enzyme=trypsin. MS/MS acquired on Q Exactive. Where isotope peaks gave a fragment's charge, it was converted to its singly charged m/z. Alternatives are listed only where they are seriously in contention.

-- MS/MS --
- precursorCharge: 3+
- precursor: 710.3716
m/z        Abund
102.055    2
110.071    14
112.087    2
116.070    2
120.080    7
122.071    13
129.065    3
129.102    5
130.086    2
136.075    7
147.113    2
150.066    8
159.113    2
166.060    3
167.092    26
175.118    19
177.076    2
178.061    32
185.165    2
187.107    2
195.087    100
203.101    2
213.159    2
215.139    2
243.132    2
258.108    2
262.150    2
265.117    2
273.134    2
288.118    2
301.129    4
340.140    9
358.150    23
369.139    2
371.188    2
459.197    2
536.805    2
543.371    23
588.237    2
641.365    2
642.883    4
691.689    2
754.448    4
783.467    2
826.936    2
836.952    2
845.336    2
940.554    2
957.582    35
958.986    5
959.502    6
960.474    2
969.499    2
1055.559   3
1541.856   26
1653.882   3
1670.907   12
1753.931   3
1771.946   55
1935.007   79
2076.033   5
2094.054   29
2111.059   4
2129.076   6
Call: GHYTEGAELVDSVLDVIRR
Chance of being right: 60%
Other possibilities: GHYTEGAELVDSVLDVLRR [40%]
Mass alone cannot separate the I and L versions.
Precursor neutral mass: 2128.093 Da
Peaks accounted for (first sequence): 102.055 (E immonium), 110.071 (H immonium), 112.087 (R-17 immonium), 129.065 (int. GA), 136.075 (Y immonium), 159.113 (int. SV-28), 167.092 (a_2), 175.118 (y_1), 177.076 (b_2-18), 185.165 (int. LV-28), 187.107 (int. SV), 195.087 (b_2), 213.159 (int. LV), 215.139 (int. EL-28), 243.132 (int. EL), 258.108 (int. EGA), 265.117 (int. YT), 273.134 (int. HY-28), 288.118 (int. TEG), 301.129 (int. HY), 340.140 (b_3-18), 358.150 (b_3), 371.188 (int. GAEL), 459.197 (b_4), 536.805 (y_9(2+)), 543.371 (y_4), 588.237 (b_5), 641.365 (y_5-17), 642.883 (y_11(2+)), 754.448 (y_6-17), 845.336 (b_8), 940.554 (y_8-17), 957.582 (y_8), 959.502 (y_17-17(2+)), 1541.856 (y_14), 1653.882 (y_15-17), 1670.907 (y_15), 1753.931 (y_16-18), 1771.946 (y_16), 1935.007 (y_17), 2129.076 (precursor)